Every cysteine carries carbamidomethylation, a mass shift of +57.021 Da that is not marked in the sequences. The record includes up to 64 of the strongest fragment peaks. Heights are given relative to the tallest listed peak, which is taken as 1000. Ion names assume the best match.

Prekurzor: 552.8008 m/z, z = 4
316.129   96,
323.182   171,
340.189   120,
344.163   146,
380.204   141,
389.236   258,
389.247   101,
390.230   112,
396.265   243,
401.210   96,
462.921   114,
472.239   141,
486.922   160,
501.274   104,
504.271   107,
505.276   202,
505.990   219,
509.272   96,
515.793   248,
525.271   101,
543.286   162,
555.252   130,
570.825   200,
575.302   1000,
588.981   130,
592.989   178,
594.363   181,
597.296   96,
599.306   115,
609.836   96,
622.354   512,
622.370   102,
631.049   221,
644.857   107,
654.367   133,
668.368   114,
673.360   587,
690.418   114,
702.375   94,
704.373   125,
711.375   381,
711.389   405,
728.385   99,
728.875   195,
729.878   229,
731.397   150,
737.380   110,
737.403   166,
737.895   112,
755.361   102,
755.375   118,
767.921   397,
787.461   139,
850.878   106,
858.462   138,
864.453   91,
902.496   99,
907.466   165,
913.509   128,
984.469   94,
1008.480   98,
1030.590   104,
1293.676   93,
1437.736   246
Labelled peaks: 389.236 -> y3 +LEK, 504.271 -> y4 +D, 575.302 -> y5 +A, 787.461 -> y7 +LV, 902.496 -> y8 +D, 1030.590 -> y9 +K, 515.793 -> y9^2, 673.360 -> y11^2 +EW, 737.380 -> y12^2 +Q, 858.462 -> y14^2 +EL, 396.265 -> b4, 622.354 -> b6 +PE, 711.375 -> b12^2, 767.921 -> b13^2 +L, 728.385 -> y12-18^2, 728.875 -> y12-17^2, 644.857 -> b11-18^2, 702.375 -> b12-18^2, 594.363 -> a6, 316.129 -> internal EW, 340.189 -> internal IPE
Candidate: KPGIPELQEWKDLVADLEK
Probability: 0.99
PTMs: none
Monoisotopic mass: 2207.1838 Da
Precursor error: -4.4 ppm
Explained intensity: 46%
Bond coverage: 12 of 18
Residues whose order the peaks leave open: K1-I4, E9-W10, L17-K19

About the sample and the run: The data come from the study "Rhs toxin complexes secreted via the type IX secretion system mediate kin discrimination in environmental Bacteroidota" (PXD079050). organism=Chryseobacterium nematophagum. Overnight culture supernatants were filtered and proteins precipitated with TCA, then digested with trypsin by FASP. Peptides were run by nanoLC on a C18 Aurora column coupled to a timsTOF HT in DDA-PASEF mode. The sample: material: culture supernatant (secreted proteins); time: overnight culture; extract: TCA precipitation. For digestion, trypsin was used. Spectra from timsTOF HT.